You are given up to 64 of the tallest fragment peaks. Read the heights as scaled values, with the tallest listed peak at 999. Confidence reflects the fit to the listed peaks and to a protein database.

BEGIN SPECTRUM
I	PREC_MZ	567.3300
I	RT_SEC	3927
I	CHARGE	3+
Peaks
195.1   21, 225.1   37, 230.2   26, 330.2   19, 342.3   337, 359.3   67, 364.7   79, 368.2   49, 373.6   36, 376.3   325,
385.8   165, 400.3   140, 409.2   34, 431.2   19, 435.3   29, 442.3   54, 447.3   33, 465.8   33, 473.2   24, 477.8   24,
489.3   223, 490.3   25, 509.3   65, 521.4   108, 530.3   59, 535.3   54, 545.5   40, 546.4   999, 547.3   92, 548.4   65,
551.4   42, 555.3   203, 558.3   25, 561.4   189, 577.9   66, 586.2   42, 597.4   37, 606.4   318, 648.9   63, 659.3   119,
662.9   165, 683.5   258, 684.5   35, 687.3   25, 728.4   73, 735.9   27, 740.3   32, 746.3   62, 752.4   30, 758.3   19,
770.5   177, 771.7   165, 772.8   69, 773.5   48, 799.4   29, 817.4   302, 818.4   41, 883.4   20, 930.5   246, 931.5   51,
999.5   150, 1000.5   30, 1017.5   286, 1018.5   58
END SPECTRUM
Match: [TMT6plex]-SNVESALSHGLK[TMT6plex]
Match confidence: 99%
Chemical formula: C68[13C]8H128N18[15N]2O23
Protein match: Nucleolar protein 8 (NOL8, Q76FK4)
Protein positions: 432-443
Protein's organism: Homo sapiens
Order not fixed by the main ion series: S1-N2
Fragment ions:
342.3: y4++
359.3: y1-NH3+
376.3: y1+
385.8: y5++
400.3: b6-H2O++
409.2: b6++
431.2: b2+
442.3: y6++
465.8: b7++
477.8: y7++
489.3: y2+
490.3: y2+ M+1
509.3: b8++
521.4: y8++
530.3: b3+
546.4: y3+
547.3: y3+ M+1
561.4: prec-H2O+++
606.4: b10++
659.3: b4+
662.9: b11++
683.5: y4+
684.5: y4+ M+1
728.4: b5-H2O+
746.3: b5+
752.4: y5-H2O+
770.5: y5+
799.4: b6-H2O+
817.4: b6+
818.4: b6+ M+1
883.4: y6+
930.5: b7+
931.5: b7+ M+1
999.5: b8-H2O+
1017.5: b8+
1018.5: b8+ M+1

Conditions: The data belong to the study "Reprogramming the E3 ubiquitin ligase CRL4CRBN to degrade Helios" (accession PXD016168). Source organism: Homo sapiens. Sample conditions: run type: fraction series; strain: Jurkat; material: cells; health: T-cell acute lymphoblastic leukemia cell line; time: 4 hours; tmt channels: vehicle (DMSO) x3, ALV1 1 µM, ALV2 1 µM; fraction: 5. The protease here was trypsin. How were the spectra acquired? On Orbitrap Fusion Lumos, using CID. Fragment m/z values are accurate only to about 0.5.